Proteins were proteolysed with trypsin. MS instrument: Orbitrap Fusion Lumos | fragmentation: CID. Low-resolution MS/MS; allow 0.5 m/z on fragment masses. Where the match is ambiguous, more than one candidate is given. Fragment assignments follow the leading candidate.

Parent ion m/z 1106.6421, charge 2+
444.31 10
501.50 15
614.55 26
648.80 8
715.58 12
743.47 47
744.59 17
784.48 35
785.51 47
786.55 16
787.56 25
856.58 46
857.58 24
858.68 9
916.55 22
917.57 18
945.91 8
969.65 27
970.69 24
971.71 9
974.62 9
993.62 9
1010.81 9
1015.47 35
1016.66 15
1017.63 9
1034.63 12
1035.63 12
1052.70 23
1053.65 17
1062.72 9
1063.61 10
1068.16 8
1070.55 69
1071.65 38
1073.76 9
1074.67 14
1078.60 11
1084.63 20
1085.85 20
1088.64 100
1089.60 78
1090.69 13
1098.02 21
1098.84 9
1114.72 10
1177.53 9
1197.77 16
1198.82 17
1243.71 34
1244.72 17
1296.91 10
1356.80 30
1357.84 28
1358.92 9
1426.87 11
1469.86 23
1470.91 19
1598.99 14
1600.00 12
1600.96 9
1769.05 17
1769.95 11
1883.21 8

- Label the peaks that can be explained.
  * 444.31 = b(2)+
* 501.50 = b(3)+
* 614.55 = b(4)+
* 715.58 = a(5)+
* 743.47 = b(5)+
* 744.59 = b(5)+ iso1
* 787.56 = y(8)+
* 856.58 = b(6)+
* 857.58 = b(6)+ iso1
* 916.55 = y(9)+
* 969.65 = b(7)+
* 1015.47 = y(10)+
* 1016.66 = y(10)+ iso1
* 1114.72 = y(11)+
* 1197.77 = b(9)+
* 1243.71 = y(12)+
* 1244.72 = y(12)+ iso1
* 1296.91 = b(10)+
* 1356.80 = y(13)+
* 1357.84 = y(13)+ iso1
* 1469.86 = y(14)+
* 1470.91 = y(14)+ iso1
* 1598.99 = y(15)+
* 1600.00 = y(15)+ iso1
* 1769.05 = y(17)+
* 1769.95 = y(17)+ iso1

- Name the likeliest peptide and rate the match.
  (+229.16)-TIGLEIIEVVEQAAIASAR 0.99

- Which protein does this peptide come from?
  D-fructose 1,6-bisphosphatase class 2/sedoheptulose 1,7-bisphosphatase (Synpcc7942_0505, Q31QY2), residues 4 to 22.

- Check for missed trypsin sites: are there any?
  No missed sites.